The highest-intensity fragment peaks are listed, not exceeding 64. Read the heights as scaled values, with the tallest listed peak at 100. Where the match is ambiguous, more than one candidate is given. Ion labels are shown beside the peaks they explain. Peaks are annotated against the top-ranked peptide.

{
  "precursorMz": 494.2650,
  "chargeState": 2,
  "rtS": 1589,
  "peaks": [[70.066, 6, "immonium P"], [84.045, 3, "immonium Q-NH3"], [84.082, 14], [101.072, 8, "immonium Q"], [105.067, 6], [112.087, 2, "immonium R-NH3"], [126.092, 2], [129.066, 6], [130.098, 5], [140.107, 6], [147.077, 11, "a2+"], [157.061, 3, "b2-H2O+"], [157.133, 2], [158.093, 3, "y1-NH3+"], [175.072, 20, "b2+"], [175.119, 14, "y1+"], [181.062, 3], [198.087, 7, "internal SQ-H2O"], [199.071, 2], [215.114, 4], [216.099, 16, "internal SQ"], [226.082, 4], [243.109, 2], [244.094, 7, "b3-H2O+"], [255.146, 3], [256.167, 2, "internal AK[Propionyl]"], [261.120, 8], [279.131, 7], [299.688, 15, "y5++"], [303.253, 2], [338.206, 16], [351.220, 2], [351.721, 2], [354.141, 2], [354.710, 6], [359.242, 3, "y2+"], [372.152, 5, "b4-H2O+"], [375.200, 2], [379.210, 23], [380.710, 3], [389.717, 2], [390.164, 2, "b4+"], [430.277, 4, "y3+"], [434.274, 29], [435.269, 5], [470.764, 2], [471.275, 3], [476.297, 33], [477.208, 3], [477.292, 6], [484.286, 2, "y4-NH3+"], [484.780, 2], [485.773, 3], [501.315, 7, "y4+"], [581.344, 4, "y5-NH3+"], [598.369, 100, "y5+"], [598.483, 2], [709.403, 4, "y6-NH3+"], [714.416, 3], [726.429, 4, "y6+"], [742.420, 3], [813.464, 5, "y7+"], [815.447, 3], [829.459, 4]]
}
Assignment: SSSQPAAK[Propionyl]R
Match confidence: 0.90
Other contenders: none found
Modifications: propionylation on K8 | Share of listed intensity explained: 53% | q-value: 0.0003 | Protein match: Metastasis-associated protein MTA2 (MTA2, O94776) | Protein positions: 585-593 | Protein's organism: Homo sapiens | Measured neutral mass: 986.515 Da | Residues whose order the peaks leave open: none

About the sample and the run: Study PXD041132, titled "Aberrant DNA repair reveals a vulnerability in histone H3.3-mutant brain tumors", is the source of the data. The sample comes from Homo sapiens. Recorded for this sample: strain: U2OS; material: cells (histone gel bands from total extract). Enzyme used for proteolysis: trypsin. Fragmentation was carried out by HCD, with Q Exactive HF as the instrument.